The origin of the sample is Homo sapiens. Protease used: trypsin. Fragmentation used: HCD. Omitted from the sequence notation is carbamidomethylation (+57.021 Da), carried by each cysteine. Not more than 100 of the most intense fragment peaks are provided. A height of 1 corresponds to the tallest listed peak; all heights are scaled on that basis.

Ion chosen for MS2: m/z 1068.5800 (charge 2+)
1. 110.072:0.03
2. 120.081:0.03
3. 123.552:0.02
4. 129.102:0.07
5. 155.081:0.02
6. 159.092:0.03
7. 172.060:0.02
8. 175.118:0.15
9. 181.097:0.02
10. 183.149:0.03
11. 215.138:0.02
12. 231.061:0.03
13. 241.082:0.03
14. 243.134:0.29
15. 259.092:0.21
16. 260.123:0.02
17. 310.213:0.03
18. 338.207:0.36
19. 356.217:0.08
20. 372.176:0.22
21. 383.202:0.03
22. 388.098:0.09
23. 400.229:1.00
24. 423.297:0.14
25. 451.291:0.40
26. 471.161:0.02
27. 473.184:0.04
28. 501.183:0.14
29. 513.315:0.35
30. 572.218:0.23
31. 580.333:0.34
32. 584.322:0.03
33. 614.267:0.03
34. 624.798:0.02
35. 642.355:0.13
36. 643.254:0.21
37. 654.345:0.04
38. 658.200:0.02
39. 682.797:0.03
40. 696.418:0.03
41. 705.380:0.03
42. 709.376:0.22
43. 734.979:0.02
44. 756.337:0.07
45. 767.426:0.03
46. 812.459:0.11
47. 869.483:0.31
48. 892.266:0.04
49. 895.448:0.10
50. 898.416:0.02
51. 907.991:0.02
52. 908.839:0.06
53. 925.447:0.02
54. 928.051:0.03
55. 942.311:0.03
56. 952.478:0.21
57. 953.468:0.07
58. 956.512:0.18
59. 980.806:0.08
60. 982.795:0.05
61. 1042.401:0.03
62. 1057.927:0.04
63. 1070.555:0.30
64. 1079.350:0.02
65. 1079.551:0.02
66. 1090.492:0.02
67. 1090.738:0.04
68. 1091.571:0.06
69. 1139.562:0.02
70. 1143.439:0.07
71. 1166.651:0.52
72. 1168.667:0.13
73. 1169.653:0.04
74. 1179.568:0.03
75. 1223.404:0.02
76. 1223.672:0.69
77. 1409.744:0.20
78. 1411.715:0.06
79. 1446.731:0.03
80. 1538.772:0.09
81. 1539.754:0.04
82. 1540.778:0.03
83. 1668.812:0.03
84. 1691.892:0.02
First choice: Q[Deamidated]LLLEEWGPLSGGLELPQR, probability 90%
Molecular formula: C97H154N24O30 | Calculated monoisotopic mass: 2135.1263 Da | Precursor error: +9.0 ppm | Bonds covered: 12 of 18 | Protein match: F-box only protein 50 (NCCRP1, Q6ZVX7) | Organism: Homo sapiens | Observed mass: 2135.145 Da | Stretches of unproven order: Q1-L2, L4-E6, P9-L10, G13-L14, P17-Q18
Peak labels: 155.081 -> int(GP), 159.092 -> W immonium, 175.118 -> y1, 215.138 -> a2, 241.082 -> int(EE-H2O), 243.134 -> b2, 259.092 -> int(EE), 338.207 -> b3-H2O, 356.217 -> b3, 372.176 -> int(LEE), 383.202 -> y3-NH3, 400.229 -> y3, 451.291 -> b4-H2O, 513.315 -> y4, 580.333 -> b5-H2O, 642.355 -> y5, 705.380 -> y13 2+, 709.376 -> b6-H2O, 812.459 -> y7, 869.483 -> y8, 895.448 -> b7-H2O, 952.478 -> b8-H2O, 953.468 -> b8-NH3, 956.512 -> y9, 1166.651 -> y11, 1223.672 -> y12, 1409.744 -> y13